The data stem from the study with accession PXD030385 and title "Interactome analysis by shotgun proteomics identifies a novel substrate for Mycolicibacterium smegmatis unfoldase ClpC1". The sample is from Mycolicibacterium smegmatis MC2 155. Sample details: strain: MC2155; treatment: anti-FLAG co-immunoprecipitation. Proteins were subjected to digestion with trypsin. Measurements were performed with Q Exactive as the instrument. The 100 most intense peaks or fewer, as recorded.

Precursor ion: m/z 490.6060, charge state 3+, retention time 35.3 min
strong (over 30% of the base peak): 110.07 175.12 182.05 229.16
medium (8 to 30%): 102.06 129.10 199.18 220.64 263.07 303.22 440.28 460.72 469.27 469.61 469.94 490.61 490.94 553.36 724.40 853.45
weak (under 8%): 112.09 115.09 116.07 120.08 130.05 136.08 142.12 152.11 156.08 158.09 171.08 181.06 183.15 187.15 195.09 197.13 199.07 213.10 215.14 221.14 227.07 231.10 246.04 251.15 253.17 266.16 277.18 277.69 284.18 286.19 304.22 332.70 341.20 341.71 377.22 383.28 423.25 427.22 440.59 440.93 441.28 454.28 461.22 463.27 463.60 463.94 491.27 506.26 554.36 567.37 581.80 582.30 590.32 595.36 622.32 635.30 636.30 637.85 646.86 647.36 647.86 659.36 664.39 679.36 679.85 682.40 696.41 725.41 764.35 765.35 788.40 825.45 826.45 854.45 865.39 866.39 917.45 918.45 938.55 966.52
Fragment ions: 175.12 is y1; 303.22 is y2; 440.28 is y3; 220.64 is y3 2+; 553.36 is y4; 277.18 is y4 2+; 682.40 is y5; 341.71 is y5 2+; 622.32 is y9 2+; 383.28 is b3; 659.36 is b5; 788.40 is b6; 917.45 is b7; 158.09 is y1-NH3; 286.19 is y2-NH3; 423.25 is y3-NH3; 664.39 is y5-H2O; 332.70 is y5-H2O 2+; 590.32 is y9-CH4SO 2+; 595.36 is b5-CH4SO; 724.40 is b6-CH4SO; 853.45 is b7-CH4SO; 199.18 is a2; 469.27 is p-CH4SO 3+; 490.61 is p 3+; 102.06 is immonium E; 110.07 is immonium H; 112.09 is immonium R-NH3; 221.14 is y3 2+ isotope; 277.69 is y4 2+ isotope; 304.22 is y2 isotope; 441.28 is y3 isotope; 469.61 is p-CH4SO 3+ isotope; 469.94 is p-CH4SO 3+ 2nd isotope; 490.94 is p 3+ isotope; 491.27 is p 3+ 2nd isotope; 554.36 is y4 isotope; 725.41 is b6-CH4SO isotope; 854.45 is b7-CH4SO isotope; 918.45 is b7 isotope
What it could be: {"LLRM(ox)EEELHKR": 0.99}
Modified residues: oxidation on M4
Formula: C62H108N20O19S
Theoretical neutral mass: 1468.7820 Da
Precursor error: +9.6 ppm
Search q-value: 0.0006
Taxon: Mycolicibacterium smegmatis
Measured neutral mass: 1468.796 Da
Order not shown by the fragments: M4-E5